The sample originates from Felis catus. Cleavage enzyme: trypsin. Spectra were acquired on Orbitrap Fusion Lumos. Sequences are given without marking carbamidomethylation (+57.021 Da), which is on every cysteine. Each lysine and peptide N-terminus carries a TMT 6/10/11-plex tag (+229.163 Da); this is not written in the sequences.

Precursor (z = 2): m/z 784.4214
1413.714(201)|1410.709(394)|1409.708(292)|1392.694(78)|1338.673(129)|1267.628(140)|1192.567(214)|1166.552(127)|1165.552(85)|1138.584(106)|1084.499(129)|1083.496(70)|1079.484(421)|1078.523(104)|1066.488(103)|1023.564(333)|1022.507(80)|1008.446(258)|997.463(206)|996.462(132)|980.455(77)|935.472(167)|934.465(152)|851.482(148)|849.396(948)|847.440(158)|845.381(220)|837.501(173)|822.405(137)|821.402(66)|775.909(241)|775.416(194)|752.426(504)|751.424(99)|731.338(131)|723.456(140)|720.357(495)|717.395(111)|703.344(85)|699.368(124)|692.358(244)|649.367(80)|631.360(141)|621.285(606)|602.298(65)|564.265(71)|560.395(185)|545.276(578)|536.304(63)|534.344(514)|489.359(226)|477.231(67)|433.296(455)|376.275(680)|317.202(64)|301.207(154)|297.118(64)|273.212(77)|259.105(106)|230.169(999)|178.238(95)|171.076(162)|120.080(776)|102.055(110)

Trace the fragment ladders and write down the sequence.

Given a precursor m/z of 784.4214 and a charge of 2+, the neutral mass equals 1566.828 Da.

y ladder, read from the C-terminal end, beginning with water plus a proton (19.018):
y1 376.275: +357.257 = K(+229.16)
y2 489.359: +113.084 = L/I
y3 560.395: +71.036 = A
y4 723.456: +163.061 = Y
y5 837.501: +114.045 = N
y(n) 1023.564: +186.063 = a gap that fits W, or A + D, or E + G (order open)
y(n) 1138.584: +115.020 = D
y(n) 1267.628: +129.044 = E
The gap from the last y ion to the whole peptide (MH+) is 300.21, which corresponds to A with the terminal +229.16

From the N-terminus, the b series, with one proton (1.007) as its origin:
b1 301.207: +300.200 = A with the terminal +229.16
b3 545.276: +244.069 = a gap that fits D + E, or M(+15.99) + P (order open)
b4 602.298: +57.022 = G
b5 731.338: +129.040 = E
b6 845.381: +114.043 = N
b7 1008.446: +163.065 = Y
b8 1079.484: +71.038 = A
b9 1192.567: +113.083 = L/I
Remaining mass between the last b ion and MH+ - H2O: 357.26 = K(+229.16)

The matched sequence, AEDGENYAIK, has a theoretical mass of 1566.830 Da. The masses do not tell L from I, so that choice is not read from the ladders.

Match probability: 99%
Ion assignments: 230.169 is intact tag | 376.275 is y1 | 545.276 is b3 | 1079.484 is b8 | 1023.564 is y7 | 1008.446 is b7 | 775.909 is p-NH3 2+ | 489.359 is y2 | 845.381 is b6 | 1192.567 is b9 | 775.416 is p-H2O 2+ | 560.395 is y3 | 837.501 is y5 | 301.207 is b1 | 1267.628 is y9 | 723.456 is y4 | 731.338 is b5 | 102.055 is imm(E) | 1138.584 is y8 | 703.344 is a5 | 980.455 is a7 | 273.212 is a1 | 602.298 is b4